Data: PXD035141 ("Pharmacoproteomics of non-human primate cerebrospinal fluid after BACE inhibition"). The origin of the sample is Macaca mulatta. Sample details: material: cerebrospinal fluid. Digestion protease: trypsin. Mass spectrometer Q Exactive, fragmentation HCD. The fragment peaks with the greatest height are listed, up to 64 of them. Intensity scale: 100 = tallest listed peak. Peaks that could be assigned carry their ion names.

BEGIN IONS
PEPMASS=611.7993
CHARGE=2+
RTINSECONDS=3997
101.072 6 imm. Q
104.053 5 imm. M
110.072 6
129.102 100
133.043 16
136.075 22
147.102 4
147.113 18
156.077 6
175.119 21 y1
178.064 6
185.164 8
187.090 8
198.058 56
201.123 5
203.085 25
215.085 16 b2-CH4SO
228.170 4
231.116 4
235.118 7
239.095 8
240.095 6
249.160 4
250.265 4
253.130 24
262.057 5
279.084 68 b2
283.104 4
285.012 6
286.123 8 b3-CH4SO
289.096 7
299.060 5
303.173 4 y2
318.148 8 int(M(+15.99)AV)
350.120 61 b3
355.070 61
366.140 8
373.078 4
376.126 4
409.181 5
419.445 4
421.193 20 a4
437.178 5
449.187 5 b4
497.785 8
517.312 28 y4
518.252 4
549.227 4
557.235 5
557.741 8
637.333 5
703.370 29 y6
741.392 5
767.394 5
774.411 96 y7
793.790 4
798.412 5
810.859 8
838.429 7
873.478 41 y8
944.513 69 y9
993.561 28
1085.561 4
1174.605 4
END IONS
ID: MM(+15.99)AVAADTLQR
Match confidence: 70%
Not ruled out: M(+15.99)MAVAADTLQR, probability 25%
Positional isomers that this scan does not fully resolve.
Species: Macaca mulatta